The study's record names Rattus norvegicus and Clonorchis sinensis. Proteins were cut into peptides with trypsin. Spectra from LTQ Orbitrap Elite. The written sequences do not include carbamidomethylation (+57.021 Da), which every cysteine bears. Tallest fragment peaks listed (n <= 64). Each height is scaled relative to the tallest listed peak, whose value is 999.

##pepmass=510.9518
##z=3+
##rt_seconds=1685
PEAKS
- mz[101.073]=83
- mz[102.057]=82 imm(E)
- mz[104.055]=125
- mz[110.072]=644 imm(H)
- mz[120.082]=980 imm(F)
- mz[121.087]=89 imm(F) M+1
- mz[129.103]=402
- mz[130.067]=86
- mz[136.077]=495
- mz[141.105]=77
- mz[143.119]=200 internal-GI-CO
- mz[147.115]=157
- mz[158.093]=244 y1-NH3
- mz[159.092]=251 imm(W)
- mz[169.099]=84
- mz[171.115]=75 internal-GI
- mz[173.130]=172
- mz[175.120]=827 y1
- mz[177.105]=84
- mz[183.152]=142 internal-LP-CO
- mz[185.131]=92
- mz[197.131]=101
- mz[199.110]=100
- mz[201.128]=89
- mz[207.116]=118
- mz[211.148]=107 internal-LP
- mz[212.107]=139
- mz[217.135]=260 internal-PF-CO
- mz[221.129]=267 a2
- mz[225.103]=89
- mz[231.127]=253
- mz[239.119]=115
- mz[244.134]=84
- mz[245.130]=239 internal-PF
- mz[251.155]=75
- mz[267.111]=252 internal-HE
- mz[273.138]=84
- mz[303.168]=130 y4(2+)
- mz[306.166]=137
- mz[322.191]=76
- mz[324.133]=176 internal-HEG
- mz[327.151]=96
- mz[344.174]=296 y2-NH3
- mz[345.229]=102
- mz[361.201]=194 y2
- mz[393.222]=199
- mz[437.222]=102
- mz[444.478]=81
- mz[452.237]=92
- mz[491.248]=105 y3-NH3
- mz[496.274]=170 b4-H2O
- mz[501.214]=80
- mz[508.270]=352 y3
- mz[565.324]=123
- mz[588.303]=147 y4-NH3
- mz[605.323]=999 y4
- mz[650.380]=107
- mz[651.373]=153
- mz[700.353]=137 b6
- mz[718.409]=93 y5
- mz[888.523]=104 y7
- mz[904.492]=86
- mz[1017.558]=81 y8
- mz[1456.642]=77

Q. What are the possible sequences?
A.
* TFKHEGILPFWR	very strong, 99%

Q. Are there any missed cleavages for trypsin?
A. The peptide has 1, after K3.